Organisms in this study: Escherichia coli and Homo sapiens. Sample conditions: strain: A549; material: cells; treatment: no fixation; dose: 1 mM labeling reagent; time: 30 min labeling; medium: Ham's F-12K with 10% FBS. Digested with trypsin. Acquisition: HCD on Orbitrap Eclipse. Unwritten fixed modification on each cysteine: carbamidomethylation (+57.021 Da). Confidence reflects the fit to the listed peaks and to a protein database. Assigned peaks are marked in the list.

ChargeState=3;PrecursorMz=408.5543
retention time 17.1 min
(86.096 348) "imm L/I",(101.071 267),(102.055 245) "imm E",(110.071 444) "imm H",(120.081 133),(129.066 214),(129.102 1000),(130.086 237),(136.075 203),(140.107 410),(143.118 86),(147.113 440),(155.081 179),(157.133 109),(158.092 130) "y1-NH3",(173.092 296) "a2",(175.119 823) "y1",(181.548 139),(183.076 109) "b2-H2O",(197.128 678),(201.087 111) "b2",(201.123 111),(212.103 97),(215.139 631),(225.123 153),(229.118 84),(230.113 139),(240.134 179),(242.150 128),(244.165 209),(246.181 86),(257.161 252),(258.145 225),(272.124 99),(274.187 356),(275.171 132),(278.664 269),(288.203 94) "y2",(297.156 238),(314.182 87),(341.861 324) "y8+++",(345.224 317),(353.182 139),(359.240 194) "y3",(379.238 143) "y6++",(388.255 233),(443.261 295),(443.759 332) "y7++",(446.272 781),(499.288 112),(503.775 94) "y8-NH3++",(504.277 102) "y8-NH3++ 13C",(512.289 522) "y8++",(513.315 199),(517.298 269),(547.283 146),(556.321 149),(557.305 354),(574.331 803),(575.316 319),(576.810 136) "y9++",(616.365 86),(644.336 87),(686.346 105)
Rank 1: AEHERELALR - 99%
Modified residues: none
Formula: C51H86N18O17
Mass error: -0.6 ppm
Intensity explained: 27%
Bonds covered: 7 of 9
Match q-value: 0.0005
Residues whose order the peaks leave open: R5-L7